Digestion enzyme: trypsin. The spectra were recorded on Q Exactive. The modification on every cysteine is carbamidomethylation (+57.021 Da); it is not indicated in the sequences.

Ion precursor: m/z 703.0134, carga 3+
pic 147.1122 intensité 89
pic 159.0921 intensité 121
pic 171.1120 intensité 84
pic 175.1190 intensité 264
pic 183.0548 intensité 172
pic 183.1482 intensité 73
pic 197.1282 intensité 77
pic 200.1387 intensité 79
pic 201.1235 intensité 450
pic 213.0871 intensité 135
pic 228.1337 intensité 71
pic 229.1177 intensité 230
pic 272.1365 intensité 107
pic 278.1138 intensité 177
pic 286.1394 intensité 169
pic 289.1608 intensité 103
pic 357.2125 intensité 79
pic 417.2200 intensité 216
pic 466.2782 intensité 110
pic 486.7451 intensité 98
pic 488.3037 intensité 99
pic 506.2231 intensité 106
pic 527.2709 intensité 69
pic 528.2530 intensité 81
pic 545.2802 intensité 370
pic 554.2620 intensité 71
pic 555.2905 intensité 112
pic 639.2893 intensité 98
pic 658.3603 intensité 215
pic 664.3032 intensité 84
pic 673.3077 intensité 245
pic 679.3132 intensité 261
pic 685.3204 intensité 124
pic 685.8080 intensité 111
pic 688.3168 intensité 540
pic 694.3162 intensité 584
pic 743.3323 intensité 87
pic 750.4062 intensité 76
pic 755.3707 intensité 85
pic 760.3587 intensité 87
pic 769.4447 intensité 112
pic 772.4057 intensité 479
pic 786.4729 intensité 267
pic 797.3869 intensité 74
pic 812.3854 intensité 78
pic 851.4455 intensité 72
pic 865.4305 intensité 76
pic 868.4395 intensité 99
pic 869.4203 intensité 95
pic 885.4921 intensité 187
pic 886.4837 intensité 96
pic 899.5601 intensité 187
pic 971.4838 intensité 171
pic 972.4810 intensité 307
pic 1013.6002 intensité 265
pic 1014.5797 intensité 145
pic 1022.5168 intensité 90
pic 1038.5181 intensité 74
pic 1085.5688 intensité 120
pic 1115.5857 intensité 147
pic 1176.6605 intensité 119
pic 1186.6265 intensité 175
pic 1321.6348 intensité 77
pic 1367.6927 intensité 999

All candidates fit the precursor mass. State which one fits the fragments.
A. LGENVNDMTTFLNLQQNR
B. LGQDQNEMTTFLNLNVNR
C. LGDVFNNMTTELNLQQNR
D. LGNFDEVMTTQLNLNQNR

C, peptide LGDVFNNMTTELNLQQNR. Series b and y, matched ions: 8 for A, 3 for B, 11 for C and 4 for D.

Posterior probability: 99%
Peak annotations: 171.1120 b2, 175.1190 y1, 272.1365 y2-NH3, 286.1394 b3, 289.1608 y2, 417.2200 y3, 527.2709 y4-H2O, 528.2530 y4-NH3, 545.2802 y4, 658.3603 y5, 743.3323 b7-NH3, 755.3707 y6-NH3, 760.3587 b7, 772.4057 y6, 885.4921 y7, 1115.5857 y9
Probable second peptide in the scan: DLYNIQAVEVLK/2 at m/z 702.89, with 147.1122 y1, 229.1177 b2, 488.3037 y4, 506.2231 b4, 786.4729 y7, 899.5601 y8, 1013.6002 y9, 1176.6605 y10